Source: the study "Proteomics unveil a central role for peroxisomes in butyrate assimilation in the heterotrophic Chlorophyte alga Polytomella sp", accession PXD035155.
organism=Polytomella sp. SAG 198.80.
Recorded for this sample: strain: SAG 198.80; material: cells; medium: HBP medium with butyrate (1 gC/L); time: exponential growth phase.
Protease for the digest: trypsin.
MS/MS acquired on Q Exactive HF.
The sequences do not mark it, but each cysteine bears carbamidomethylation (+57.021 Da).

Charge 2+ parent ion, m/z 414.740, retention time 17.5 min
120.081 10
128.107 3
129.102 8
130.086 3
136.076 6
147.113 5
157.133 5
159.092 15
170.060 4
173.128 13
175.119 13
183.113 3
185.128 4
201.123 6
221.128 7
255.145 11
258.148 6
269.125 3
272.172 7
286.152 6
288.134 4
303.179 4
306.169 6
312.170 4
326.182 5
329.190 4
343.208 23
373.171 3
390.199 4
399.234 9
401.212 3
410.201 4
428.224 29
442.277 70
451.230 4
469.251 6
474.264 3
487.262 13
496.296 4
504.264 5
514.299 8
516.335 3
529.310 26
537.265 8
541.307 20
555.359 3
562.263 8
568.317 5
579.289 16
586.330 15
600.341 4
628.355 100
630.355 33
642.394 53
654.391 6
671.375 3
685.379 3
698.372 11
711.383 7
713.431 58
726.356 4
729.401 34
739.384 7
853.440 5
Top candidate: VTWVAPR
Confidence: very high, 99%
Not ruled out: none
Modifications: none
Theoretical neutral mass: 827.4654 Da
Cleavages seen: 6 of 6
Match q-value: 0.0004
Neutral mass: 827.465 Da
Stretches of unproven order: none
Identified fragments: 159.092: immonium W; 173.128: a2; 175.119: y1; 183.113: b2-18; 201.123: b2; 255.145: y2-17; 272.172: y2; 286.152: int(WV); 288.134: int(TW); 306.169: y5-17^2+; 326.182: y3-17; 343.208: y3; 442.277: y4; 628.355: y5; 729.401: y6